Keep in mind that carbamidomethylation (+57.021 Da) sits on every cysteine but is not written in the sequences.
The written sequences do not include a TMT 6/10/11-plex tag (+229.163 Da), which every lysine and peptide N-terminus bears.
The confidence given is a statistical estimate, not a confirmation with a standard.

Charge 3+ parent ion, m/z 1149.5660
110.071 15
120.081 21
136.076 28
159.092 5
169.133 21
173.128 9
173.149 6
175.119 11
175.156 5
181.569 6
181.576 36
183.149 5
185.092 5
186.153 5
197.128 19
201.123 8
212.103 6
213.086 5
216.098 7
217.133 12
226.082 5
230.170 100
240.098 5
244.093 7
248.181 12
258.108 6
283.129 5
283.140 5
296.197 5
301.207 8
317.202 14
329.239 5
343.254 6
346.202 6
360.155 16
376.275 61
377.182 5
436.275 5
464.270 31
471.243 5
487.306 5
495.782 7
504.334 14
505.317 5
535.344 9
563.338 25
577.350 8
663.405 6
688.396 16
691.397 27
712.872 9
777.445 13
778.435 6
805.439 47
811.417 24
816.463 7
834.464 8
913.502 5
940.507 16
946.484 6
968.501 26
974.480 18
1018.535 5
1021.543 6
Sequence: AFTFDYVFDIDSQQEQIYTQCIEK [0.90]
Molecular formula: C151[13C]8H234N32[15N]2O49S
Calculated mass: 3445.6794 Da
Intensity explained: 33%
Cleavages seen: 6 of 23
Taxon: Mus musculus
Neutral mass: 3445.676 Da
Order not fixed by the main ion series: F2-D5, V7-Q20, C21-I22
Marked peaks:
230.170 → cleaved tag
376.275 → y1
136.076 → imm. Y
811.417 → b5
120.081 → imm. F
974.480 → b6
301.207 → b1
946.484 → a6
778.435 → y4
505.317 → y2
487.306 → y2-H2O

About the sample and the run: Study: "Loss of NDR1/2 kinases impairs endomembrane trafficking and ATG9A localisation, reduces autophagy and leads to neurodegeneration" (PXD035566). Organism(s): Mus musculus. Experimental condition: strain: C57BL/6J background; material: hippocampus; time: postnatal day 20; extract: total proteome (phospho-enrichment flow-through), high-pH reversed-phase fraction; tmt mix: 5 control and 5 Ndr1/2 double knockout hippocampi; fraction: high-pH fraction 4. Protease for the digest: trypsin. Run on Orbitrap Eclipse, fragmented with HCD.